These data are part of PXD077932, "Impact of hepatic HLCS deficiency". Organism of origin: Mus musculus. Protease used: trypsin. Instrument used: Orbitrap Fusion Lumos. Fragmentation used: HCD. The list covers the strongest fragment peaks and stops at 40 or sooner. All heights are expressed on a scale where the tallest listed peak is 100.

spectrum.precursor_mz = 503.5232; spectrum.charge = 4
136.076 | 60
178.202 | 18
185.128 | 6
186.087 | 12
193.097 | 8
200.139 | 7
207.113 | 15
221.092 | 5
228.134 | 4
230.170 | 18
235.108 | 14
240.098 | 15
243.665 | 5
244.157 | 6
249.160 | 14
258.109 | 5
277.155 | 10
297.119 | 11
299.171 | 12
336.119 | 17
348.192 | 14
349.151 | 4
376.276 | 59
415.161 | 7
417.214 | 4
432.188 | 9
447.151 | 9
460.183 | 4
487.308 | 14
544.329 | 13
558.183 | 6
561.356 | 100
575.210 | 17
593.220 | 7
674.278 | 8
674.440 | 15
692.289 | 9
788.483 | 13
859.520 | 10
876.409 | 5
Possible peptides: {"EQGYDVIAYLANIGQK[TMT6plex]": "99%"}
Molecular formula: C88[13C]4H144N21[15N]O28 | Precursor error: +0.6 ppm | Intensity explained: 90% | Backbone bonds with an ion: 9 of 15 | Precursor neutral mass: 2010.064 Da
Explained peaks:
| m/z | ion |
|---|---|
| 136.076 | immonium Y |
| 185.128 | int. IA |
| 186.087 | int. QG |
| 193.097 | int. GY-CO |
| 200.139 | int. NI-CO |
| 207.113 | int. AY-CO |
| 221.092 | int. GY |
| 228.134 | int. NI |
| 230.170 | whole tag |
| 235.108 | int. AY |
| 240.098 | b_2-H2O |
| 244.157 | y_2-NH3++ |
| 249.160 | int. YL-CO |
| 258.109 | b_2 |
| 277.155 | int. YL |
| 297.119 | b_3-H2O |
| 299.171 | int. LAN |
| 336.119 | int. GYD |
| 348.192 | int. IAY |
| 349.151 | int. QGY |
| 376.276 | y_1 |
| 460.183 | b_4-H2O |
| 487.308 | y_2-NH3 |
| 544.329 | y_3-NH3 |
| 561.356 | y_3 |
| 575.210 | b_5-H2O |
| 593.220 | b_5 |
| 674.278 | b_6-H2O |
| 674.440 | y_4 |
| 692.289 | b_6 |
| 788.483 | y_5 |
| 859.520 | y_6 |
| 876.409 | b_8 |